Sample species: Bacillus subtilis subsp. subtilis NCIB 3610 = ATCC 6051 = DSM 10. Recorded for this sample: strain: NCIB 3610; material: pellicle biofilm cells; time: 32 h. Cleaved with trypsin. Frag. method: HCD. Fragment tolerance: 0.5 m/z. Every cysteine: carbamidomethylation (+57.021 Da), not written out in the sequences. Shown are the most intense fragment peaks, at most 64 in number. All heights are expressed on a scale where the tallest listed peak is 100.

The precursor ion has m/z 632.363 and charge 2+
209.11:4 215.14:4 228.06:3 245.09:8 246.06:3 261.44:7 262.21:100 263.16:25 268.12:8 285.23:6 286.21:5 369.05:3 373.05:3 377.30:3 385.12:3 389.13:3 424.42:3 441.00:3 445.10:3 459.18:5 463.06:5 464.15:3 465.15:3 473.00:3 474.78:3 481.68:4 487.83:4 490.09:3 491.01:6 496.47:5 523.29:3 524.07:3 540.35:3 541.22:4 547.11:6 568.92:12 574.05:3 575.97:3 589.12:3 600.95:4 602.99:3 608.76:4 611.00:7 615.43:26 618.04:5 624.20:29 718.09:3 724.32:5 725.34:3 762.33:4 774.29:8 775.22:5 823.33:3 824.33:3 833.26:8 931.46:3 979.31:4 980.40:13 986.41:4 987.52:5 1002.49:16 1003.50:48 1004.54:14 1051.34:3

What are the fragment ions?
245.09 y2-17, 262.21 y2, 268.12 b2-17, 285.23 b2, 377.30 y3, 624.20 p-17(2+), 823.33 y7, 1002.49 b9

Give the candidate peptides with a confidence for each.
KRGVVIAYDSR
Chance of being right: 99%

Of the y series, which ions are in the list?
y2, y3 and y7.

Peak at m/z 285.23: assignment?
Peak at m/z 285.23, assigned b2: the first 2 residues (KR), charge 1+.

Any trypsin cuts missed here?
missed=2; after K1 and R2.

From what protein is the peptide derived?
Phosphoglucomutase (pgcA, P18159), residues 85 to 95.